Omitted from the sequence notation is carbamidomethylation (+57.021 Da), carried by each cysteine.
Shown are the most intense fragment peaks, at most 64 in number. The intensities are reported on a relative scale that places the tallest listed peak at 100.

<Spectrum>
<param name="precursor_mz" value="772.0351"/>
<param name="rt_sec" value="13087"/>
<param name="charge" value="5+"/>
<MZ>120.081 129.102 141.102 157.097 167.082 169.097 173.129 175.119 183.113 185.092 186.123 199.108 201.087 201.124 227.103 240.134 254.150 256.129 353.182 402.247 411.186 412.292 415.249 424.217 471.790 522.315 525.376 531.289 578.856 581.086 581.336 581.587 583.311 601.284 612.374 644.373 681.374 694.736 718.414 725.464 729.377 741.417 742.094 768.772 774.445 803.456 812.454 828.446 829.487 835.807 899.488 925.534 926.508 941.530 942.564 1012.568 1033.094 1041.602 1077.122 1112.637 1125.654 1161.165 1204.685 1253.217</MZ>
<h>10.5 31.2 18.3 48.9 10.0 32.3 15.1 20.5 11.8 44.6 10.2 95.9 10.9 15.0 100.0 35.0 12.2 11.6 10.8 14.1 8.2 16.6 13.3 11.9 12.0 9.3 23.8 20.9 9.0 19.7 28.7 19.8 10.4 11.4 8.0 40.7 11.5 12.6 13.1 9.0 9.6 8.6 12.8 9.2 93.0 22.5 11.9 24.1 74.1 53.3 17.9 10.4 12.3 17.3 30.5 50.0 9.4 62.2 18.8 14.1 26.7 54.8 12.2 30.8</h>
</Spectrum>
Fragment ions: 141.102 = int(PA-28); 157.097 = int(PS-28); 167.082 = int(PS-18); 169.097 = int(PA); 173.129 = a2; 175.119 = y1; 183.113 = b2-18; 185.092 = int(PS); 186.123 = int(GK); 199.108 = int(PT); 201.087 = int(AE); 201.124 = b2; 227.103 = int(PE); 240.134 = int(PAA); 254.150 = b3-18; 256.129 = int(SPA); 353.182 = int(PSPA); 402.247 = y3; 411.186 = int(PEPS); 412.292 = int(KVLA); 415.249 = y7(2+); 424.217 = int(PSPAA); 471.790 = y8(2+); 522.315 = y9(2+); 531.289 = y4; 578.856 = y10(2+); 601.284 = b6; 644.373 = y5; 694.736 = y18(3+); 718.414 = y19(3+); 729.377 = b7; 742.094 = y20(3+); 774.445 = y21(3+); 803.456 = y22(3+); 828.446 = b8; 829.487 = y7; 835.807 = y23(3+); 941.530 = b9; 1012.568 = b10; 1033.094 = y18-17(2+); 1041.602 = y18(2+); 1077.122 = y19(2+); 1112.637 = y20(2+); 1125.654 = b11; 1161.165 = y21(2+); 1204.685 = y22(2+); 1253.217 = y23(2+)
Shortlist:
1. LSAEAEKVLALPEPSPAAPTLRSELELTLGKLEQVR (confidence 99%)
Mods: none; Elemental formula: C171H291N45O55; Calculated monoisotopic mass: 3855.1357 Da; Precursor mass error: +0.9 ppm; Cleavages seen: 21 of 35; Protein: Plectin (PLEC, Q15149); Position in protein: 1180-1215; Organism: Homo sapiens; Measured neutral mass: 3855.139 Da; Order taken from the database: L1-S2, A3-E6, P12-E13, P19-E26, G30-K31, Q34-V35

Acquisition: The sample analysed here came from Homo sapiens. The study maps proteome changes in primary human peripheral blood mononuclear cells after inflammatory stimulation and after treatment of activated cells with the glucocorticoid dexamethasone. This dataset holds the nuclear protein fraction of stimulated, dexamethasone-treated cells from three donors, each split into four fractions and measured twice. Experimental condition: material: peripheral blood mononuclear cells; treatment: inflammatory stimulation plus dexamethasone; extract: nuclear proteins; method: Q Exactive LC-MS/MS. Peptides were produced with trypsin as the protease. The spectra were recorded with HCD fragmentation.